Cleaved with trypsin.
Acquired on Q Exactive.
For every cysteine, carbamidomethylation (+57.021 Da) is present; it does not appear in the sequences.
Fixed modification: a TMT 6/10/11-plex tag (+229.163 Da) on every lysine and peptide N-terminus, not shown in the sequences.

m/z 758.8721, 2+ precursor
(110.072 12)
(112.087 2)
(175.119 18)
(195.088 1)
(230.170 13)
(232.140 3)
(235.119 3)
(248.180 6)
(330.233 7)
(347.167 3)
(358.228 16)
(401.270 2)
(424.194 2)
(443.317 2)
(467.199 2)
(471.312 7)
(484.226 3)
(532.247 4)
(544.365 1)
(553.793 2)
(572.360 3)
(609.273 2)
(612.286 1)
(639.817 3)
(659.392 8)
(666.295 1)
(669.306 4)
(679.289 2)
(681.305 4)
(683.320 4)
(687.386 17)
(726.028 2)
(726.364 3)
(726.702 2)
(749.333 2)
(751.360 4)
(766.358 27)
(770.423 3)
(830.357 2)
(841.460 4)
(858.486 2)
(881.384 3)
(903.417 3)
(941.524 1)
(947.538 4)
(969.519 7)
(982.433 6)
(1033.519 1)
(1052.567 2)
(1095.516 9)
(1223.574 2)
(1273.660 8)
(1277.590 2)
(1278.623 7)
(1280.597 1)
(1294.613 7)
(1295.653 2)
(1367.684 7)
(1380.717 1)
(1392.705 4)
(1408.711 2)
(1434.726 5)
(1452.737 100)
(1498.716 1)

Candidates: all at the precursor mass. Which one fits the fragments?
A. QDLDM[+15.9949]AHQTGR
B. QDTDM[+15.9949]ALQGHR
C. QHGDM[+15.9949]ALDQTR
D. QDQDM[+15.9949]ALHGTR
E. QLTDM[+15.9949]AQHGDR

E, which is QLTDM[+15.9949]AQHGDR.

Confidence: very strong
Peak labels: y1 175.119 | y3 347.167 | y4 484.226 | y5 612.286 | y6 683.320 | y7 830.357 | b1 358.228 | b2 471.312 | b3 572.360 | b4 687.386 | b7 1033.519 | y4-NH3 467.199 | y6-NH3 666.295 | y7-CH4SO 766.358 | y8-CH4SO 881.384 | y9-CH4SO 982.433 | y10-CH4SO 1095.516 | b5-CH4SO 770.423 | b6-CH4SO 841.460 | b7-CH4SO 969.519 | b10-CH4SO 1278.623 | a1 330.233 | a2 443.317 | a3 544.365 | a4 659.392 | H immonium 110.072 | R-NH3 immonium 112.087 | intact tag 230.170